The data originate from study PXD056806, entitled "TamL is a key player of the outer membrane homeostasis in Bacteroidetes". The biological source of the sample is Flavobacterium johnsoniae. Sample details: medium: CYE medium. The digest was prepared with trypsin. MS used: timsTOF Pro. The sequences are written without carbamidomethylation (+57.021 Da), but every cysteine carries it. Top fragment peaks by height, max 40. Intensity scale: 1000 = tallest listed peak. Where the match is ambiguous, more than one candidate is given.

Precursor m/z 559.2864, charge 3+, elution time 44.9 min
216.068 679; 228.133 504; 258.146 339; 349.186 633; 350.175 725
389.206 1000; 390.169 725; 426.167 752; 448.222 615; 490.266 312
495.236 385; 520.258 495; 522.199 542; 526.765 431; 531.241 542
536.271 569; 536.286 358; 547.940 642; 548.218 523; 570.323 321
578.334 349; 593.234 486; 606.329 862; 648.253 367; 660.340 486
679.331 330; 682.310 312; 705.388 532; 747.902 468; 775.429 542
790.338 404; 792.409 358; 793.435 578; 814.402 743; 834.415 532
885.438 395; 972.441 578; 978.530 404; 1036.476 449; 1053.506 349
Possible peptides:
1) KSNIYVSANYFNQK (probable, 90%)
Modified residues: none
Formula: C76H114N20O23
Share of listed intensity explained: 21%
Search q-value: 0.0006
Peak labels: 258.146 = y(2)-NH3; 350.175 = y(5)++; 526.765 = y(9)-H2O++; 536.286 = y(4); 578.334 = a(5); 606.329 = b(5); 682.310 = y(5)-NH3; 705.388 = b(6); 1053.506 = y(9)-NH3